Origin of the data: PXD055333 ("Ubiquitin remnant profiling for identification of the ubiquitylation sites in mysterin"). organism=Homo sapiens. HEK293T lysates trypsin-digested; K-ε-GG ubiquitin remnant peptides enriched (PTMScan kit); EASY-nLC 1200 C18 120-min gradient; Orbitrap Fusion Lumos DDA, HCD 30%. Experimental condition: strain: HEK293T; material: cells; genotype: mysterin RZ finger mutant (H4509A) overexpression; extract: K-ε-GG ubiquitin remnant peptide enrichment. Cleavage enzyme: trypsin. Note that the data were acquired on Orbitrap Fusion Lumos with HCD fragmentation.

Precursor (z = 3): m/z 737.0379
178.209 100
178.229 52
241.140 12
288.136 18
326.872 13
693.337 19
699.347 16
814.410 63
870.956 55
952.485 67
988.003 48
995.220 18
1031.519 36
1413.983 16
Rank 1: FSAYIK[+114.0429]NSRPEANEALER - fairly confident, 90%
PTMs: a diglycine remnant of ubiquitin on K6
Molecular formula: C95H149N29O32
Monoisotopic mass: 2208.0923 Da
Neutral mass: 2208.092 Da
Order not fixed by the main ion series: N7-R18
Fragment assignments: 693.34 is y_12^2; 814.41 is y_13^2; 870.96 is y_14^2; 952.49 is y_15^2; 988.00 is y_16^2; 1031.52 is y_17^2; 288.14 is b_3-H2O